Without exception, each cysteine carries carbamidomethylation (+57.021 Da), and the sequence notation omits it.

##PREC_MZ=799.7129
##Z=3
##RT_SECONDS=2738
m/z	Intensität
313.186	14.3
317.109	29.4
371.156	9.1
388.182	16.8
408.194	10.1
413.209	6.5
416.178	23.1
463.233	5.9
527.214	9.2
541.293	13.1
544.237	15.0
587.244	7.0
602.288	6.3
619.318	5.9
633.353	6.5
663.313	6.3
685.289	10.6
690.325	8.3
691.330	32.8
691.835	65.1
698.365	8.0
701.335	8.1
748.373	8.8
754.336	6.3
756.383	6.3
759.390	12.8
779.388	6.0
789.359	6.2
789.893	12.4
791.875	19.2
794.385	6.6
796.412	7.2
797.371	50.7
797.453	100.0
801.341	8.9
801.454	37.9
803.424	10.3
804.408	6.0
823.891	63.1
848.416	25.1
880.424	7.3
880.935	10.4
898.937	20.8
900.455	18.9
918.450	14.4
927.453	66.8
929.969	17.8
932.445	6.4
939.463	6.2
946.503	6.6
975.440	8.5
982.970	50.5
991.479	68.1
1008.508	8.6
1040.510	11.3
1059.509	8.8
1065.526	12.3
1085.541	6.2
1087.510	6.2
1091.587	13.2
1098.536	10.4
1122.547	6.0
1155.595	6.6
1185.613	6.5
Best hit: SDNVQGTLSYCINVSHSFVNR [90%]
Modifications: only the fixed ones | Molecular formula: C101H157N31O35S | Share of listed intensity explained: 34% | Bond coverage: 7 of 20 | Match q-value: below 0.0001 | Neutral mass: 2396.117 Da | Order taken from the database: S1-N3, S9-S15, H16-R21
Fragment matches: 759.390 -> y(6)+, 791.875 -> y(13)++, 848.416 -> y(14)++, 898.937 -> y(15)++, 927.453 -> y(16)++, 991.479 -> y(17)++, 317.109 -> b(3)+, 416.178 -> b(4)+, 544.237 -> b(5)+, 1155.595 -> y(10)-NH3+, 918.450 -> y(16)-H2O++, 982.970 -> y(17)-NH3++, 527.214 -> b(5)-NH3+, 388.182 -> a(4)+

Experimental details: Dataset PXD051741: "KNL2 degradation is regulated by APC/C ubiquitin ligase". Taxonomy: Arabidopsis thaliana. Conditions of this sample: extract: IgG bead affinity purification, in-gel tryptic digest. Proteolytic enzyme: trypsin. Which instrument? maXis.